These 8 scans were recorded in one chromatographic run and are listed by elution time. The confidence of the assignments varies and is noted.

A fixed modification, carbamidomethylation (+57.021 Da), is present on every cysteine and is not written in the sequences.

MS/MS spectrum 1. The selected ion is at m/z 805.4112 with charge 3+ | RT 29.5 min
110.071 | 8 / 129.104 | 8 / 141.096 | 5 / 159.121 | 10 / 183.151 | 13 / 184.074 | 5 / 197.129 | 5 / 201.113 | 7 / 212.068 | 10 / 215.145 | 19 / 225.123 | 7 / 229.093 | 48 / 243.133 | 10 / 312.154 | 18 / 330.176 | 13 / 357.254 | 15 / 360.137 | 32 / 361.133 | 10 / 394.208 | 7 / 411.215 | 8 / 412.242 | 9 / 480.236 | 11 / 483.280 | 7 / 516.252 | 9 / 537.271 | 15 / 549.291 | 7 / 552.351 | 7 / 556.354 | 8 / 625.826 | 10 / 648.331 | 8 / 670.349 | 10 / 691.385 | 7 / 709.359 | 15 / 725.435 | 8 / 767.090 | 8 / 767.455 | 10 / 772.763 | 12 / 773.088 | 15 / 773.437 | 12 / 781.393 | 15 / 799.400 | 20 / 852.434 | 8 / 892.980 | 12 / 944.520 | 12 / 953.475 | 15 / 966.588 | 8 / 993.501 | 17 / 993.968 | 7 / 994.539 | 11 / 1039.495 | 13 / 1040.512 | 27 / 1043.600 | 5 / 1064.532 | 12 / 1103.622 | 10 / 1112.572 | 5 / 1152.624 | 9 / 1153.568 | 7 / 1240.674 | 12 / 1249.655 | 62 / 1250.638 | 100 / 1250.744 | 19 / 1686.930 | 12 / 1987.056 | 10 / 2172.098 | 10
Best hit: ELSVSNPVLHHHAGIIEGS[Phospho]PLK, probability 0.90
Share of listed intensity explained: 25%
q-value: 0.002
Precursor neutral mass: 2413.212 Da
Peak identities:
- 799.40: p-18^3
- 312.15: b3-18
- 993.50: y9
- 709.36: b7-18
- 357.25: y3
- 892.98: y16^2
- 1686.93: b16-18
- 772.76: p-98^3
- 944.52: y18-98^2
- 1064.53: y10
- 1240.67: y12-98
- 1987.06: y19-98
- 1103.62: y11-98
- 2172.10: y20
- 243.13: b2
- 110.07: immonium H
- 129.10: y1-18
- 225.12: b2-18

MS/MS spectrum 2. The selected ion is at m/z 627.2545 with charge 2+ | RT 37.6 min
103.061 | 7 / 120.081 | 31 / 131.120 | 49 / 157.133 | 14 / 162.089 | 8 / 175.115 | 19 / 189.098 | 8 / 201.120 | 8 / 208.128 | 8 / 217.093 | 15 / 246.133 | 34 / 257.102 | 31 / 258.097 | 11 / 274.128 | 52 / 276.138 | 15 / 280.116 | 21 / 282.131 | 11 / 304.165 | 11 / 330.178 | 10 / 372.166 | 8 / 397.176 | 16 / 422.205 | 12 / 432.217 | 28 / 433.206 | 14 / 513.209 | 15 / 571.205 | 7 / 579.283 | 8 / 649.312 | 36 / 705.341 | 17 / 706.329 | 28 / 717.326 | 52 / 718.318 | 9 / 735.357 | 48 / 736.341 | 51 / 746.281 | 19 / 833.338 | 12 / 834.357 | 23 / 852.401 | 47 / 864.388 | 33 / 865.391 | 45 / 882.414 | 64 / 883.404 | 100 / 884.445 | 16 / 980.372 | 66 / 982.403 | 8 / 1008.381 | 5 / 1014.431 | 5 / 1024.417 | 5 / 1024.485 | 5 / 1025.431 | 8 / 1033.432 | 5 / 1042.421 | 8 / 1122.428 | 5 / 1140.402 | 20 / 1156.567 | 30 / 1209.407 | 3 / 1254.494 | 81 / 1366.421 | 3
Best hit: LCFSS[Phospho]FQER, probability 0.90 or LCFS[Phospho]SFQER, probability 0.10
Localization is not certain.
Share of listed intensity explained: 20%
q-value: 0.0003
Precursor neutral mass: 1252.494 Da
Peak identities (best match):
- 980.37: y7
- 882.41: y7-98
- 120.08: immonium F
- 432.22: y3
- 1140.40: y8
- 175.12: y1
- 746.28: y5
- 304.17: y2
- 579.28: y4
- 1042.42: y8-98

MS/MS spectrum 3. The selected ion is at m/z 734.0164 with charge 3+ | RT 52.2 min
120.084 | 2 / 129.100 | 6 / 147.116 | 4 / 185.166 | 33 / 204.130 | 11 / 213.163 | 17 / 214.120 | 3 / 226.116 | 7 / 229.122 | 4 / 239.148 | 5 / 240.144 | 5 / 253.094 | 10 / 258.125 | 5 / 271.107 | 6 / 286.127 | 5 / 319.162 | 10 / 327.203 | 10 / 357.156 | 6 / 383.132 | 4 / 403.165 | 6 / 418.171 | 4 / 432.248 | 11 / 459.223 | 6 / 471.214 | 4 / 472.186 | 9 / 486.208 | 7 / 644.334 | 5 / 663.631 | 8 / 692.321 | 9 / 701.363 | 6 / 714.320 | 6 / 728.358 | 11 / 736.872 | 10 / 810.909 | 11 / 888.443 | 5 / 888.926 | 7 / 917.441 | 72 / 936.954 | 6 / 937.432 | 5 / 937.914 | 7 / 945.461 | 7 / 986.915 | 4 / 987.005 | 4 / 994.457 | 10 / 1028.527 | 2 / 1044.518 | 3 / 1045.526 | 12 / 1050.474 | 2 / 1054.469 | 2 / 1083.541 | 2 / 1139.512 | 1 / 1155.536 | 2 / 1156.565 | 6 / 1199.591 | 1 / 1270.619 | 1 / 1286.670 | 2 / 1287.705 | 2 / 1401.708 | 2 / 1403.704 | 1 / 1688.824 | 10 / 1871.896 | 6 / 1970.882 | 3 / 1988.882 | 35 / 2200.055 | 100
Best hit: LVNSS[Phospho]FADLQKPQMELDGK, probability 0.65 or LVNS[Phospho]SFADLQKPQMELDGK, probability 0.30
Localization is not certain.
Precursor neutral mass: 2199.027 Da
Peak identities (best match):
- 917.44: y8
- 185.17: a2
- 213.16: b2
- 1045.53: y9
- 432.25: y4
- 728.36: y13-17^2
- 1688.82: y15-98
- 319.16: y3
- 736.87: y13^2
- 327.20: b3
- 994.46: y17^2
- 692.32: y6
- 945.46: y17-98^2
- 701.36: y12^2
- 1156.57: y10-17
- 459.22: y8^2
- 937.43: y16^2
- 888.44: y16-98^2
- 1970.88: y17-17
- 214.12: internal VN
- 1028.53: y9-17
- 1401.71: y12
- 1286.67: y11

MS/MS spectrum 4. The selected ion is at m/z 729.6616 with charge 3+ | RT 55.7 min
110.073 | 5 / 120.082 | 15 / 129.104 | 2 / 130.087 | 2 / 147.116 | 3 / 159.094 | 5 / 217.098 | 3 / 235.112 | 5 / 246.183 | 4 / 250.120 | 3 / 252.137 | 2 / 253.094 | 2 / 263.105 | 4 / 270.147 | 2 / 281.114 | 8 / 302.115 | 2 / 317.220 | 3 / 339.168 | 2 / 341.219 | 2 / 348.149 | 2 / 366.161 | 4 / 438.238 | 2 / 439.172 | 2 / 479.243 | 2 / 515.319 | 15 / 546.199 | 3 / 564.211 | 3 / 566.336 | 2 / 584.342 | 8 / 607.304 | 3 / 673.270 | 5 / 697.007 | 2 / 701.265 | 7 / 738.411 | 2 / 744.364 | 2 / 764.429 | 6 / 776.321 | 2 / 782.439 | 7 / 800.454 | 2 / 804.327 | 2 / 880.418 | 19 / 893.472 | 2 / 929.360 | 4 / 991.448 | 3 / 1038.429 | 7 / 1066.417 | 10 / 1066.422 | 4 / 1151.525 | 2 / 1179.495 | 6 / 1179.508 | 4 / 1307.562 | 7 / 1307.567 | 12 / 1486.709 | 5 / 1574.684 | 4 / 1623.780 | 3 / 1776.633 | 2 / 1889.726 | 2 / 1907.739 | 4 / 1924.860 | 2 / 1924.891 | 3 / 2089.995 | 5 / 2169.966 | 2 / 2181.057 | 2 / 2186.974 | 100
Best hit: FDWDHPMHLQPTS[Phospho]PTAVK, probability 0.98
Share of listed intensity explained: 73%
Precursor neutral mass: 2185.963 Da
Peak identities:
- 2186.97: p
- 880.42: y8
- 515.32: y5
- 120.08: immonium F
- 584.34: y6-98
- 1307.56: b10
- 782.44: y8-98
- 701.27: b5
- 1038.43: a8
- 159.09: immonium W
- 235.11: a2
- 110.07: immonium H
- 1486.71: y13
- 929.36: b7
- 1066.42: b8
- 1574.68: b13-98
- 366.16: internal HPM
- 1179.51: b9
- 263.11: b2
- 246.18: y2
- 1623.78: y14
- 607.30: internal PMHLQ
- 564.21: b4
- 147.12: y1
- 1924.89: y16
- 546.20: b4-18
- 317.22: y3
- 991.45: y9-17
- 439.17: internal WDH
- 270.15: internal PTA
- 129.10: y1-18
- 479.24: internal PMHL
- 697.01: p-98^3
- 130.09: y1-17
- 252.14: internal PTA-18

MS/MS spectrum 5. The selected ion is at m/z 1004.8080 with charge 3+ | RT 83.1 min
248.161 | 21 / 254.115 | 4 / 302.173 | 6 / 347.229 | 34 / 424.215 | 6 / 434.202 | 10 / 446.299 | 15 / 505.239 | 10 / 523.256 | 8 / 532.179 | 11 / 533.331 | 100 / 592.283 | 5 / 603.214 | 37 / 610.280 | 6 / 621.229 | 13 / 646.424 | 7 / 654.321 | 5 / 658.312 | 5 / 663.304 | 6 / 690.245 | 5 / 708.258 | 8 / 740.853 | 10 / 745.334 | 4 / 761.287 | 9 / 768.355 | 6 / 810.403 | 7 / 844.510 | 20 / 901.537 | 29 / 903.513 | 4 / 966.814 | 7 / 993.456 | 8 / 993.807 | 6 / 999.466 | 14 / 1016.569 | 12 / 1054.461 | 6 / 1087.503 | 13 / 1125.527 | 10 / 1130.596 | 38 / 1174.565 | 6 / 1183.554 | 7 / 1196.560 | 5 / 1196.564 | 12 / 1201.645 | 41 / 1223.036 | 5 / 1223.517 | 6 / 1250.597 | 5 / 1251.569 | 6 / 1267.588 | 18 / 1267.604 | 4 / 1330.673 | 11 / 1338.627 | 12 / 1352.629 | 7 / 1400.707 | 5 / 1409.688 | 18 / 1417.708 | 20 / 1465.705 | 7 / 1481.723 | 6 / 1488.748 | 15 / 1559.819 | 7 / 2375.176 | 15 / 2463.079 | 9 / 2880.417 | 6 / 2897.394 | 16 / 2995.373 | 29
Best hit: unidentified
Precursor neutral mass: 3011.402 Da

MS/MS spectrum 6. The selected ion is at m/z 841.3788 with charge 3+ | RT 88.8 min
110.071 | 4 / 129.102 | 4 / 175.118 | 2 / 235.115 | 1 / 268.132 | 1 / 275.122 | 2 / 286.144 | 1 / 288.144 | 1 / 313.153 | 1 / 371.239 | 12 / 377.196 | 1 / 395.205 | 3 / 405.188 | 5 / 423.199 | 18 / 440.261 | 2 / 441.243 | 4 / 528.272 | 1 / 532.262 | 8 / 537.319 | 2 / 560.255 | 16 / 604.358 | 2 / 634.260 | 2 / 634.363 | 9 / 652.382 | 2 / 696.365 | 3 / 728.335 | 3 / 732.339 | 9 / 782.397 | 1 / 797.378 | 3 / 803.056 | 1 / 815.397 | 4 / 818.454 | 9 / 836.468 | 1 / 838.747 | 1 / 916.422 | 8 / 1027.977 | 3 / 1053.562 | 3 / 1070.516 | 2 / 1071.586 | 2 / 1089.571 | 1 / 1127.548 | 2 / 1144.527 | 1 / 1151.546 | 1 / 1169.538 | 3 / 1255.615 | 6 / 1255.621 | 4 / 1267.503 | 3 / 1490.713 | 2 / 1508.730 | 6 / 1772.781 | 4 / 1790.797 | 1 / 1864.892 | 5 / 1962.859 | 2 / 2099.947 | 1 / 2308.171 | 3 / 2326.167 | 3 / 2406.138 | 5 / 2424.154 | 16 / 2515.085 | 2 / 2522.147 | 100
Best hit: [Acetyl]-AATHHPASPTGGKPSS[Phospho]PSPPS[Phospho]PVR, probability 0.80 or [Acetyl]-AATHHPASPTGGKPS[Phospho]SPSPPS[Phospho]PVR, probability 0.15
Localization is not certain.
Precursor neutral mass: 2521.115 Da
Peak identities (best match):
- 423.20: b4
- 560.26: b5
- 371.24: y3
- 732.34: y6
- 818.45: y8-98
- 634.36: y6-98
- 916.42: y8
- 532.26: a5
- 1508.73: b16-98
- 405.19: b4-18
- 1864.89: y19-98
- 441.24: internal PTGGK
- 110.07: immonium H
- 1255.62: b13
- 1772.78: b18-18
- 1169.54: y22^2
- 797.38: b8-18
- 728.34: b7
- 1267.50: y11
- 395.21: a4
- 175.12: y1
- 1962.86: y19
- 440.26: y4-98
- 1070.52: b11
- 634.26: y11^2
- 537.32: y5-98
- 275.12: internal HH
- 1790.80: b18
- 2099.95: y20
- 268.13: b3-18
- 286.14: b3

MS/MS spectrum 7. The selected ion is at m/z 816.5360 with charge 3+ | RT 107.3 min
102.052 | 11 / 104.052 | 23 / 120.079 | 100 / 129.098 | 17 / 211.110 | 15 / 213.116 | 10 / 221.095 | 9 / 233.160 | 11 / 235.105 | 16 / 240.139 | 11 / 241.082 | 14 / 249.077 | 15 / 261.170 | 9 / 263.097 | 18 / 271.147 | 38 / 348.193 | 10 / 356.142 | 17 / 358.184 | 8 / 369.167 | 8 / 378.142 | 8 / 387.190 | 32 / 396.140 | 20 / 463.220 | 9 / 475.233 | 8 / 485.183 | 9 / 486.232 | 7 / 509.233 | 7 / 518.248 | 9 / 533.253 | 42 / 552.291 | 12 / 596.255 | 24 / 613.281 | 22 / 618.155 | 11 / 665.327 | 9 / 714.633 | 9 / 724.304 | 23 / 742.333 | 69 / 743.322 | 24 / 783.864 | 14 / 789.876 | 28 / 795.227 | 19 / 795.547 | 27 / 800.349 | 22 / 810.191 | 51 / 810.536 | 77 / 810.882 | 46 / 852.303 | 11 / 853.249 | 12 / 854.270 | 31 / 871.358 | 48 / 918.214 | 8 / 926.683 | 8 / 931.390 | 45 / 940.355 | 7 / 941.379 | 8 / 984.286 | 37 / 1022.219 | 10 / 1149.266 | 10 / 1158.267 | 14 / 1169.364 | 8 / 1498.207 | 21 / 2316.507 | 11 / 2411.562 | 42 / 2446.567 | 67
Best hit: not identified
Precursor neutral mass: 2446.586 Da

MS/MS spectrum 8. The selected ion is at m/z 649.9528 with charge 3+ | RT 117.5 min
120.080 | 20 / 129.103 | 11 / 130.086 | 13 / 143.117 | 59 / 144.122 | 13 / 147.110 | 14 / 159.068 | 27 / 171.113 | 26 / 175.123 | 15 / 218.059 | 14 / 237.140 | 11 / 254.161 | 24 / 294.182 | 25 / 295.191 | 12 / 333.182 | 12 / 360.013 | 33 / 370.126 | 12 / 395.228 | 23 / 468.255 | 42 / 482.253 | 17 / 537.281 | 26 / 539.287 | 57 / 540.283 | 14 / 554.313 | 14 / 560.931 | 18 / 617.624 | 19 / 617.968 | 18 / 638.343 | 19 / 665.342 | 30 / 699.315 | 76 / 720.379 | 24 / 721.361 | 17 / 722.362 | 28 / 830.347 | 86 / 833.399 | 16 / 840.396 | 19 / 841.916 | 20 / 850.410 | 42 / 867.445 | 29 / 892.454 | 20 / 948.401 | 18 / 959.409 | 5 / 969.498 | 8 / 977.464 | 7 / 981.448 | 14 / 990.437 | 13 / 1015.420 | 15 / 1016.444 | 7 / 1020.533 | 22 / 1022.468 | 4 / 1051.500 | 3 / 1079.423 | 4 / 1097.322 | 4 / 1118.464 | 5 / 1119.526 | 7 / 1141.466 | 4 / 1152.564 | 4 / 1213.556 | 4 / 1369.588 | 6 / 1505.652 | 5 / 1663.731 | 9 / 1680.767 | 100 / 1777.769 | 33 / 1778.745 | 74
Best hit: AVPRVDS[Phospho]QGQMCGSTFK, probability 0.99
Share of listed intensity explained: 44%
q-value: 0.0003
Precursor neutral mass: 1946.837 Da
Peak identities:
- 830.35: y7
- 699.32: y6
- 143.12: a2
- 539.29: y5
- 468.26: internal PRVD
- 1777.77: y15
- 171.11: b2
- 294.18: y2
- 395.23: y3
- 1020.53: b10-98
- 892.45: b9-98
- 120.08: immonium F
- 840.40: y15-98^2
- 482.25: y4
- 1015.42: y9
- 147.11: y1
- 130.09: y1-17
- 144.12: a2 iso1
- 990.44: b9
- 129.10: y1-18

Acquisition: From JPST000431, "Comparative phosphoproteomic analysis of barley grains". The sample: organism: Hordeum vulgare; material: seed embryo; extract: phosphopeptide enrichment (HAMMOC). The sample was digested using trypsin. MS/MS acquired on TripleTOF 5600.